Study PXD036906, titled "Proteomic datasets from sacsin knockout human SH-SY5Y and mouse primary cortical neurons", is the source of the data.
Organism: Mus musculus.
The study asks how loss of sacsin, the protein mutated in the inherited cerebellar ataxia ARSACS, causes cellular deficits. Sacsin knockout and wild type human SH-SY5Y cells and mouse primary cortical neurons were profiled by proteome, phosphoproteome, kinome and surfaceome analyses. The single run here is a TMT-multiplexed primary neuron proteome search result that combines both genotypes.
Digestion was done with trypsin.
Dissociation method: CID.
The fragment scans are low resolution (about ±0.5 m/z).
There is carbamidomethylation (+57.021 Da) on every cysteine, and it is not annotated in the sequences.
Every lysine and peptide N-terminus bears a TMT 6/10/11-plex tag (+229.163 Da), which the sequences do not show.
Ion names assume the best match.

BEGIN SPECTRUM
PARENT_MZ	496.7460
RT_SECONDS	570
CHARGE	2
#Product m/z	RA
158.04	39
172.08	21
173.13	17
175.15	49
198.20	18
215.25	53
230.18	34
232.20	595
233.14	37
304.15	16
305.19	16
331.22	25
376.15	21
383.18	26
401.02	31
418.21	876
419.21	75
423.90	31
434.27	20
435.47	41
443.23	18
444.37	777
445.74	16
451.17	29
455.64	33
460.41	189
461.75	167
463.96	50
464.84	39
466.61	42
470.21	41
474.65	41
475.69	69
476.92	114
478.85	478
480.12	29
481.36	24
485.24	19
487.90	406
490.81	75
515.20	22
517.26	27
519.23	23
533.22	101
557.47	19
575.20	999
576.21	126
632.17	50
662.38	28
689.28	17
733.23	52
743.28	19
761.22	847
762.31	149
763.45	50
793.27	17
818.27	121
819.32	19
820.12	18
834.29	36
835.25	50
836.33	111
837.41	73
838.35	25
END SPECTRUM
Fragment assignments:
mz,ion
575.20,b3
418.21,y4
761.22,b5
232.20,y2
487.90,prec-H2O++
460.41,b2
762.31,b5 isotope
576.21,b3 isotope
818.27,b6
533.22,y5
419.21,y4 isotope
632.17,b4
175.15,y1
158.04,y1-NH3
331.22,b1
515.20,y5-H2O
819.32,b6 isotope
Sequence: TEDGEGR (prob. 0.99)
Mods: only the fixed ones
Calculated monoisotopic mass: 991.4773 Da
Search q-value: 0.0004
Taxon: Mus musculus
Precursor neutral mass: 991.477 Da